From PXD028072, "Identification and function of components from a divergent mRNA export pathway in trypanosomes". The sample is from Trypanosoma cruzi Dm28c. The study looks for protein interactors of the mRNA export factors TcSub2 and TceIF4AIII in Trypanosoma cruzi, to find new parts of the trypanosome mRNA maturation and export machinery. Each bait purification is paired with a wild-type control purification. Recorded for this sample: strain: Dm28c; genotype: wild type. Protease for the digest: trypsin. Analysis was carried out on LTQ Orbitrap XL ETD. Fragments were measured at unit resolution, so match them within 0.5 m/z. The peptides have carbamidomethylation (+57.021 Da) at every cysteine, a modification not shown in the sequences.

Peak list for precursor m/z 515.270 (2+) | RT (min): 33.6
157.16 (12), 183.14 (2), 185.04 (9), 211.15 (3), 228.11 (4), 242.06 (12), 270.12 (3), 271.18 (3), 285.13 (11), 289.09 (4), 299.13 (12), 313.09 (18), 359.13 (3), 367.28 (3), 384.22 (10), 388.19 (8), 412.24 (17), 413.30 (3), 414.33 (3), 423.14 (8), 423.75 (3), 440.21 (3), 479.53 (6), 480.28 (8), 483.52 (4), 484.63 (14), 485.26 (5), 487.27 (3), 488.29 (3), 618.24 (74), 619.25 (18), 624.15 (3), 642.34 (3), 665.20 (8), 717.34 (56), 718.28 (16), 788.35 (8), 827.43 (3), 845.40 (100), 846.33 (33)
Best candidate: AIGAVDDVNR
Certainty: almost certain, 99%
Calculated mass: 1028.5251 Da | Bonds covered: 6 of 9 | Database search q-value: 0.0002 | Observed mass: 1028.525 Da | Order not shown by the fragments: A1-I2, N9-R10
Identified fragments:
157.16 12 a2 or y1-18
183.14 2 ?
185.04 9 b2
211.15 3 ?
228.11 4 ?
242.06 12 b3
270.12 3 ?
271.18 3 ?
285.13 11 a4
289.09 4 y2
299.13 12 ?
313.09 18 b4
359.13 3 y6^2
367.28 3 ?
384.22 10 a5
388.19 8 y3
412.24 17 b5
413.30 3 b5 13C
414.33 3 ?
423.14 8 y8^2
423.75 3 ?
440.21 3 ?
479.53 6 ?
480.28 8 ?
483.52 4 ?
484.63 14 ?
485.26 5 y4-18
487.27 3 ?
488.29 3 ?
618.24 74 y5
619.25 18 y5 13C
624.15 3 ?
642.34 3 b7
665.20 8 ?
717.34 56 y6
718.28 16 y6 13C
788.35 8 y7
827.43 3 ?
845.40 100 y8
846.33 33 y8 13C